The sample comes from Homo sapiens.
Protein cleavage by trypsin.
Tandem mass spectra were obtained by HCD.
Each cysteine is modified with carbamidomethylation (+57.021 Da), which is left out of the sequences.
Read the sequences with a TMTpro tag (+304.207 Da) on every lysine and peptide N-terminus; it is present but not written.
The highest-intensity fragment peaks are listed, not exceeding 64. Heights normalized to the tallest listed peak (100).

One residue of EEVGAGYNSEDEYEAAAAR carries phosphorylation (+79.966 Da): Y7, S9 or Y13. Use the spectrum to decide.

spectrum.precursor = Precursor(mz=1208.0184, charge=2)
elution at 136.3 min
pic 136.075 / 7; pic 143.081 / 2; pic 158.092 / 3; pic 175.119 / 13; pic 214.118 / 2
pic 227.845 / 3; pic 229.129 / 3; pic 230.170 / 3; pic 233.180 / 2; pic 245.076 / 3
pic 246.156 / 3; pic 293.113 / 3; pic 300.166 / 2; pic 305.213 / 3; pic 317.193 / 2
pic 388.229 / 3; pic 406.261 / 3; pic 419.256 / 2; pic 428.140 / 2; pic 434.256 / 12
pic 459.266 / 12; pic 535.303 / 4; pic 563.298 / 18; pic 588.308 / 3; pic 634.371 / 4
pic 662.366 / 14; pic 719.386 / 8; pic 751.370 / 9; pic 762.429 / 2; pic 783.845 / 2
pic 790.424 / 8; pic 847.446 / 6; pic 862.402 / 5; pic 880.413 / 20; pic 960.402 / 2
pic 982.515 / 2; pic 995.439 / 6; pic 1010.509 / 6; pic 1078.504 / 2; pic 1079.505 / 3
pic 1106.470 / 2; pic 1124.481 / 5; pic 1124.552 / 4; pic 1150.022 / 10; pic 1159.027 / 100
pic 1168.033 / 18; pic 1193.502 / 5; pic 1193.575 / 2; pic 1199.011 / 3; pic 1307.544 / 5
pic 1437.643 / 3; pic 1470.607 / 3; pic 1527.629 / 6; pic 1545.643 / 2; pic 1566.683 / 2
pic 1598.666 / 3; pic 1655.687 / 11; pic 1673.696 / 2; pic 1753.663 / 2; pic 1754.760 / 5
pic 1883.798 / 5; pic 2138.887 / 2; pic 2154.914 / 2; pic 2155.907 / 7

On the basis of b7+ at 1010.509 and b8+ at 1124.552, the site that fits is S9, not Y7. Putting the modification on S9 matches y7+ at 751.370, y8+ at 880.413 and y9+ at 995.439; putting it on Y13 does not. S9 is the site: EEVGAGYNS(+79.97)EDEYEAAAAR.

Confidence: 0.99
Explained peaks: 136.075 = immonium Y; 143.081 = AA internal; 158.092 = y1-NH3+; 175.119 = y1+; 214.118 = AAA internal; 229.129 = y2-NH3+; 245.076 = ED internal; 246.156 = y2+; 293.113 = EY internal; 300.166 = y3-NH3+; 305.213 = intact tag; 317.193 = y3+; 388.229 = y4+; 406.261 = a1+; 434.256 = b1+; 459.266 = y5+; 535.303 = a2+; 563.298 = b2+; 588.308 = y6+; 634.371 = a3+; 662.366 = b3+; 719.386 = b4+; 751.370 = y7+; 762.429 = a5+; 790.424 = b5+; 847.446 = b6+; 862.402 = y8-H2O+; 880.413 = y8+; 982.515 = a7+; 995.439 = y9+; 1010.509 = b7+; 1106.470 = y10-H2O+; 1124.481 = y10+; 1124.552 = b8+; 1159.027 = prec-H3PO4++; 1193.502 = y11-H3PO4+; 1193.575 = b9-H3PO4+; 1199.011 = prec-H2O++; 1307.544 = y12-H3PO4+; 1437.643 = b11-H3PO4+; 1470.607 = y13-H3PO4+; 1527.629 = y14-H3PO4+; 1566.683 = b12-H3PO4+; 1598.666 = y15-H3PO4+; 1655.687 = y16-H3PO4+; 1753.663 = y16+; 1754.760 = y17-H3PO4+; 1883.798 = y18-H3PO4+